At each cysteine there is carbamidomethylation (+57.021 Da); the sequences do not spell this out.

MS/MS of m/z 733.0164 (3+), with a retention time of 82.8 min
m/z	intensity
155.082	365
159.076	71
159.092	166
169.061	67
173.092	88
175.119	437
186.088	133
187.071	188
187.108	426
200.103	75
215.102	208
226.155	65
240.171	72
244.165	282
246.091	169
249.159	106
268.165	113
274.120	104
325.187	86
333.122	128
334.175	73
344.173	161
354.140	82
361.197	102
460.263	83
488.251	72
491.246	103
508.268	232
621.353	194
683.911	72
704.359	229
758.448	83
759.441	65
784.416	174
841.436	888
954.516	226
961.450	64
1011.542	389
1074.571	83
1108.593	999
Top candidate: MNSWAQGEGQPGLGYIFWR (confidence 99%)
Elemental formula: C101H141N27O27S | Calculated mass: 2196.0211 Da | Order taken from the database: M1-N2, W4-Q10
Peak annotations: internal-PG = 155.082, internal-GE-CO = 159.076, immonium W = 159.092, internal-GE-H2O = 169.061, y1 = 175.119, internal-QG = 186.088, internal-GE = 187.071, internal-AQ = 200.103, b2 = 246.091, internal-PGL = 268.165, internal-SW = 274.120, internal-PGLG = 325.187, b3 = 333.122, internal-LGY = 334.175, y2-NH3 = 344.173, y2 = 361.197, internal-PGLGY = 488.251, y3-NH3 = 491.246, y3 = 508.268, y4 = 621.353, y5 = 784.416, y6 = 841.436, y7 = 954.516, y8 = 1011.542, y9 = 1108.593

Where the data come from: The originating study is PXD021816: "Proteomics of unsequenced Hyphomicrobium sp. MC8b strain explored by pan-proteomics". Sample source (organism): Hyphomicrobium sp. MC8b. Sample conditions: strain: MC8b; material: cells; medium: mineral minimal medium; time: exponential phase; genome: PRJEB40967. Proteolysis was carried out with trypsin. What were the spectra measured on? Q Exactive HF.